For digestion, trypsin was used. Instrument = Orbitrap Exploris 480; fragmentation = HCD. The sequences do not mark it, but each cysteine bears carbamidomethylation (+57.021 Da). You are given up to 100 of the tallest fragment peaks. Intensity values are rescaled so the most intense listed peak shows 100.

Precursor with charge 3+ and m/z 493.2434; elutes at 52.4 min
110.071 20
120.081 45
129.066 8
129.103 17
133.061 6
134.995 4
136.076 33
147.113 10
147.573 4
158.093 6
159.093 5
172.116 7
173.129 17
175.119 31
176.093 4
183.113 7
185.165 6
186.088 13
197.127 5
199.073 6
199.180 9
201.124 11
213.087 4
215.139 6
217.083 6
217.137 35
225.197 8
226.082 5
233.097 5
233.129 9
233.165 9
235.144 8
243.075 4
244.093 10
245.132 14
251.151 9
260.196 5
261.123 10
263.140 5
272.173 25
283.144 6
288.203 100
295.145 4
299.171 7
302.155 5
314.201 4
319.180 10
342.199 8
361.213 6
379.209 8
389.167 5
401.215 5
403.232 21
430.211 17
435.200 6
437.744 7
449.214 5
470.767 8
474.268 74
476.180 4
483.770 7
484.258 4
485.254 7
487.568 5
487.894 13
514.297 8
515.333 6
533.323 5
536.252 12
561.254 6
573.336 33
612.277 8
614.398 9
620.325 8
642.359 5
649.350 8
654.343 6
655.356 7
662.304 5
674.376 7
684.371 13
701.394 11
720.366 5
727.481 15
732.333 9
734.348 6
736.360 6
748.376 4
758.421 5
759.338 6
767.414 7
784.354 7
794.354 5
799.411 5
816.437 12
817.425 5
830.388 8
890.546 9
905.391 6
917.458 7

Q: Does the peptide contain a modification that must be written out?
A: No.

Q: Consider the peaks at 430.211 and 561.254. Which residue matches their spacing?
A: Spacing 131.043 -> methionine (M), residue mass 131.040.

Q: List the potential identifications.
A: MLGQMTDQVADLR
Certainty: 99%

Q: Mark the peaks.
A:
158.093: y1-NH3
175.119: y1
217.137: a2
245.132: b2
288.203: y2
299.171: internal-LGQ
302.155: b3
342.199: y6-H2O^2
403.232: y3
430.211: b4
474.268: y4
476.180: internal-QMTD
487.568: precursor-NH3^3
561.254: b5
573.336: y5
662.304: b6
684.371: y6-NH3
701.394: y6
816.437: y7
905.391: b8
917.458: y8